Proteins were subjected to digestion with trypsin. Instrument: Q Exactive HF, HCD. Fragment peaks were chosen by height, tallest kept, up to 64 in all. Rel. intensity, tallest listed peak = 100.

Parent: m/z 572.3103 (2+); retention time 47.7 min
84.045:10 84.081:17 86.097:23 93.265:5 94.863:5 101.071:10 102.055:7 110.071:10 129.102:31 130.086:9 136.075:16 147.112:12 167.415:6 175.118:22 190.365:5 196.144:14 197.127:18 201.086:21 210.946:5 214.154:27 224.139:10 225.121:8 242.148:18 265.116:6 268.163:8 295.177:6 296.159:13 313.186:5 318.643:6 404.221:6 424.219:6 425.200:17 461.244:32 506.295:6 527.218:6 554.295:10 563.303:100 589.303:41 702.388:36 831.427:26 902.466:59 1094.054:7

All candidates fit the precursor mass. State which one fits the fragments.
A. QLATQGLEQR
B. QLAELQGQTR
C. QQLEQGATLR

B: QLAELQGQTR. Matched b and y ions: 5 for A, 9 for B and 1 for C.

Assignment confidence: 0.99
Marked peaks: parent-H2O++ = 563.30, y8 = 902.47, y5 = 589.30, y6 = 702.39, y4 = 461.24, a2 = 214.15, y7 = 831.43, immonium L/I = 86.10, y1 = 175.12, int. AE = 201.09, b2 = 242.15, b4-NH3 = 425.20, b3-NH3 = 296.16, immonium E-H2O = 84.05, a1 = 101.07, b2-H2O = 224.14, b2-NH3 = 225.12, immonium E = 102.06, b3-H2O = 295.18, b4-H2O = 424.22, y3 = 404.22, b3 = 313.19